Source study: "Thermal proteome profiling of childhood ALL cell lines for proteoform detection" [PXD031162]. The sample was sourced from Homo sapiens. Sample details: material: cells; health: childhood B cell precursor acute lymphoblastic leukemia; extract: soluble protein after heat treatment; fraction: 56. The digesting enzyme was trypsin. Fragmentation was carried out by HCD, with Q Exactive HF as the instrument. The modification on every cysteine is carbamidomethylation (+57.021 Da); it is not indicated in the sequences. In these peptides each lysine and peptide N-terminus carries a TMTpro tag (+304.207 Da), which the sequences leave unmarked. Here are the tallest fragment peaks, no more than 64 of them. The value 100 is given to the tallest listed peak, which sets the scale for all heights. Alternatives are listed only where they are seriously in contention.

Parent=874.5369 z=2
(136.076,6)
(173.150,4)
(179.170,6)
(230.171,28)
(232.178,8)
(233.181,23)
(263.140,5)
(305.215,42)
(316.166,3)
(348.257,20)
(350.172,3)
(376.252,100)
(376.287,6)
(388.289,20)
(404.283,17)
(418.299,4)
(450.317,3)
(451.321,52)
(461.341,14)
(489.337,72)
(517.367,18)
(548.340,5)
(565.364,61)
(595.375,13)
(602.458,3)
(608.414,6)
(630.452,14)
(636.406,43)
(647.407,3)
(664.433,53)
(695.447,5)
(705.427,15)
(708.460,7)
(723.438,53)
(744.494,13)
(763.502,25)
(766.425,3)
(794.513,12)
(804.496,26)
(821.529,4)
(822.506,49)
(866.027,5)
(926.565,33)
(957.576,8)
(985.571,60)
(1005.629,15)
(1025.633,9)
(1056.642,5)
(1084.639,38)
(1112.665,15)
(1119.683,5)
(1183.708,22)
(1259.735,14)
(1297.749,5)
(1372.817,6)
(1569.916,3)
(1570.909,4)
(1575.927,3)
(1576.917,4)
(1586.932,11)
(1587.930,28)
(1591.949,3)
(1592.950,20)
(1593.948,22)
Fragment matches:
| m/z | ion |
|---|---|
| 136.076 | Imm-Y |
| 263.140 | int VY |
| 305.215 | cleaved tag |
| 348.257 | a(1) |
| 350.172 | int SVY |
| 376.252 | b(1) |
| 451.321 | y(1) |
| 461.341 | a(2) |
| 489.337 | b(2) |
| 548.340 | y(2)-NH3 |
| 565.364 | y(2) |
| 608.414 | a(3) |
| 636.406 | b(3) |
| 647.407 | y(3)-NH3 |
| 664.433 | y(3) |
| 695.447 | a(4) |
| 705.427 | b(4)-H2O |
| 723.438 | b(4) |
| 763.502 | y(4) |
| 794.513 | a(5) |
| 804.496 | b(5)-H2O |
| 822.506 | b(5) |
| 866.027 | prec-NH3(2+) |
| 926.565 | y(5) |
| 957.576 | a(6) |
| 985.571 | b(6) |
| 1025.633 | y(6) |
| 1056.642 | a(7) |
| 1084.639 | b(7) |
| 1112.665 | y(7) |
| 1183.708 | b(8) |
| 1259.735 | y(8) |
| 1297.749 | b(9) |
| 1372.817 | y(9) |
Top candidate: AIFSVYVVNK
ID confidence: secure
Formula: C71[13C]14H136N14[15N]4O20
Theoretical neutral mass: 1747.0529 Da
Precursor error: +3.6 ppm
Backbone bonds with an ion: 9 of 9
Protein: Trafficking protein particle complex subunit 4 (TRAPPC4, Q9Y296)
Residues: 2-11
Order not fixed by the main ion series: none